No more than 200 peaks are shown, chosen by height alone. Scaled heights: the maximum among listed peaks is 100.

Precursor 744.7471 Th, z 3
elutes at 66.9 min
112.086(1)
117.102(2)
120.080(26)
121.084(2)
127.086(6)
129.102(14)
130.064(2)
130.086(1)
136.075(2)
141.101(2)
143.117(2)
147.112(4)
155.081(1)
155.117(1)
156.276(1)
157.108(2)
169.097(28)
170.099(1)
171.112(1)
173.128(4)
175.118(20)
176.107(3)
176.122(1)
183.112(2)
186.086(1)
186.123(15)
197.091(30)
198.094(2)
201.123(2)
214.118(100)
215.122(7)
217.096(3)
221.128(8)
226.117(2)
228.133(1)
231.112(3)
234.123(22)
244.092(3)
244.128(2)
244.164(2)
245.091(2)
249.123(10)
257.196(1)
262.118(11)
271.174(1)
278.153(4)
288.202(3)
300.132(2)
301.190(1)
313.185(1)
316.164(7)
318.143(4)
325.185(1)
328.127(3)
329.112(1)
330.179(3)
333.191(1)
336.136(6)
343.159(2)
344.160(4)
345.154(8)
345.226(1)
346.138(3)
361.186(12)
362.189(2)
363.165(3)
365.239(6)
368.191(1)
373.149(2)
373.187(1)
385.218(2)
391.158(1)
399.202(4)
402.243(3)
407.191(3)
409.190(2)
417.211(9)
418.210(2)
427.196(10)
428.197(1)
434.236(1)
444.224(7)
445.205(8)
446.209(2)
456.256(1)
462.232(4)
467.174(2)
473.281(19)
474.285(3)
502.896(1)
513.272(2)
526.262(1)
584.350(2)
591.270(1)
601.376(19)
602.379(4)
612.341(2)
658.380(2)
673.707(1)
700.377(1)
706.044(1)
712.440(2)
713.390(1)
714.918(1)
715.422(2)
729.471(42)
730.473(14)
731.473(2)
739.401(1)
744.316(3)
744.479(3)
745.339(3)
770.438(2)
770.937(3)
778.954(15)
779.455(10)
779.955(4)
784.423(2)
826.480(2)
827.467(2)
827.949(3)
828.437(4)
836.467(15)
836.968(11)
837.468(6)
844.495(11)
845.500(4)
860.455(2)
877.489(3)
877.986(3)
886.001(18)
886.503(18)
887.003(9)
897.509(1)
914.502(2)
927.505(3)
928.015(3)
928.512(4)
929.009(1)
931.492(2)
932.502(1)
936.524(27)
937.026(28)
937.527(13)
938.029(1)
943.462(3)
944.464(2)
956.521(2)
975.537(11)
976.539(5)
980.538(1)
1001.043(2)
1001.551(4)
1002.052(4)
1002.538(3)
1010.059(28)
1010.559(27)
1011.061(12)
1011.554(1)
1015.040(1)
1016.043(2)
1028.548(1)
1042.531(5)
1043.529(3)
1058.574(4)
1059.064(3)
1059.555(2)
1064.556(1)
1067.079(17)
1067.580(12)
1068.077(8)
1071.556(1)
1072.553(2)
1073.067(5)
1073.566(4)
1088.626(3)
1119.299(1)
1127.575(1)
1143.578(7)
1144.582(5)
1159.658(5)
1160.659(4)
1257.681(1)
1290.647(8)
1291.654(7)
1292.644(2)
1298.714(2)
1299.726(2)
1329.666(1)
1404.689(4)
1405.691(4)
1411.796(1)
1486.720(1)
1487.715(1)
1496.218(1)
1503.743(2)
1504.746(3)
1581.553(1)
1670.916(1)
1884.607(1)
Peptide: VNFTVDQIRAIMDKKANIR (0.99)
Modified residues: none; Precursor mass error: -0.6 ppm; Cleavages seen: 18 of 18; Species: Homo sapiens; Observed mass: 2231.219 Da; Order not shown by the fragments: none
Fragment assignments:
112.086 R-NH3 immonium
120.080 F immonium
121.084 F immonium M+1
157.108 y1-H2O
173.128 int(TV-CO)
175.118 y1
176.122 y1 M+1
183.112 int(TV-H2O)
186.086 int(AN)
186.123 a2
197.091 b2-NH3
198.094 b2-NH3 M+1
201.123 int(TV)
214.118 b2
215.122 b2 M+1
221.128 int(FT-CO)
228.133 int(NI)
231.112 int(FT-H2O)
234.123 int(NF-CO)
244.092 int(DQ)
244.128 int(DK)
249.123 int(FT)
257.196 int(KK)
262.118 int(NF)
271.174 y2-NH3
288.202 y2
301.190 y5^2+
333.191 a3
343.159 int(VDQ)
344.160 b3-NH3
345.154 int(NFT-H2O)
361.186 b3
362.189 b3 M+1
363.165 int(NFT)
365.239 y6^2+
385.218 y3-NH3
402.243 y3
434.236 a4
444.224 b4-H2O
445.205 b4-NH3
446.209 b4-NH3 M+1
456.256 y4-NH3
462.232 b4
473.281 y4
474.285 y4 M+1
584.350 y5-NH3
601.376 y5
602.379 y5 M+1
658.380 y11^2+
673.707 y17^3+
712.440 y6-NH3
714.918 y12^2+
729.471 y6
730.473 y6 M+1
731.473 y6 M+2
770.438 y13-NH3^2+
770.937 y13-NH3^2+ M+1
778.954 y13^2+
779.455 y13^2+ M+1
779.955 y13^2+ M+2
826.480 y7-H2O
827.467 y7-NH3
827.949 y14-NH3^2+
836.467 y14^2+
836.968 y14^2+ M+1
837.468 y14^2+ M+2
844.495 y7
845.500 y7 M+1
877.489 y15-NH3^2+
877.986 y15-NH3^2+ M+1
886.001 y15^2+
886.503 y15^2+ M+1
887.003 y15^2+ M+2
936.524 y16^2+
937.026 y16^2+ M+1
937.527 y16^2+ M+2
938.029 y16^2+ M+3
975.537 y8
976.539 y8 M+1
1001.551 y17-NH3^2+
1002.052 y17-NH3^2+ M+1
1010.059 y17^2+
1010.559 y17^2+ M+1
1011.061 y17^2+ M+2
1011.554 y17^2+ M+3
1058.574 y18-NH3^2+
1067.079 y18^2+
1067.580 y18^2+ M+1
1068.077 y18^2+ M+2
1088.626 y9
1127.575 b10-NH3
1159.658 y10
1160.659 y10 M+1
1257.681 b11
1486.720 b13-NH3
1487.715 b13-NH3 M+1

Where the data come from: The sample was obtained from Homo sapiens. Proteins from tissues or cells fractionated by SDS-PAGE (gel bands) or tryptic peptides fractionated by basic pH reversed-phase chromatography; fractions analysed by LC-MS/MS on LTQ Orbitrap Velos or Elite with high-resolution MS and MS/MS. Sample conditions: clinical group: histologically normal; time: adult; material: rectum; extract: basic reversed-phase peptide fractionation; method: basic reversed-phase fractionation, LTQ Orbitrap Elite; fraction: 06. Enzyme: trypsin. The method of fragmentation was HCD.